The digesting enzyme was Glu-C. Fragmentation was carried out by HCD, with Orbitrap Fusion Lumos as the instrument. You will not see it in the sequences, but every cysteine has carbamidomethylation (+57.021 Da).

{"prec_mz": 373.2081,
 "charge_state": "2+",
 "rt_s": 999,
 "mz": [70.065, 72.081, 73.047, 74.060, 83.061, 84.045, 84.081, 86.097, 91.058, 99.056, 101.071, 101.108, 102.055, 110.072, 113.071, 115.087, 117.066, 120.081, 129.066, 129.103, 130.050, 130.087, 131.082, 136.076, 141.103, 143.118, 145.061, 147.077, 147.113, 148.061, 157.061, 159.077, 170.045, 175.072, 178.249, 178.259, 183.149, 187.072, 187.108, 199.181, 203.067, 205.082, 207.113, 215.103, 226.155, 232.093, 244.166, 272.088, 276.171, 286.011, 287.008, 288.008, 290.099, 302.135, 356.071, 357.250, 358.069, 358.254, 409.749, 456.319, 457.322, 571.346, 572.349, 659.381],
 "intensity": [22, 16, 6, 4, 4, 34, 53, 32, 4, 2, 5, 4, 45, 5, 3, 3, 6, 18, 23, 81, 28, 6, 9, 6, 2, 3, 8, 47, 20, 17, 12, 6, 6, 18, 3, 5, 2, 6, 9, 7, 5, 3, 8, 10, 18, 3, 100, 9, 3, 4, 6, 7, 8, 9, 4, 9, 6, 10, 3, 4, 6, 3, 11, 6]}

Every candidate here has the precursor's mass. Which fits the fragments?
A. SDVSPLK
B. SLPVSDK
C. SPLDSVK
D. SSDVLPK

The answer is D, SSDVLPK. b and y ions that find a matching peak: 4 for A, 1 for B, 1 for C and 7 for D.

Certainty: firm
Fragment matches: 147.113 [y1] | 244.166 [y2] | 357.250 [y3] | 456.319 [y4] | 571.346 [y5] | 175.072 [b2] | 290.099 [b3] | 129.103 [y1-H2O] | 130.087 [y1-NH3] | 226.155 [y2-H2O] | 157.061 [b2-H2O] | 272.088 [b3-H2O] | 147.077 [a2] | 302.135 [int. SDV] | 70.065 [immonium P] | 72.081 [immonium V] | 84.081 [immonium K-NH3] | 86.097 [immonium L/I] | 101.108 [immonium K]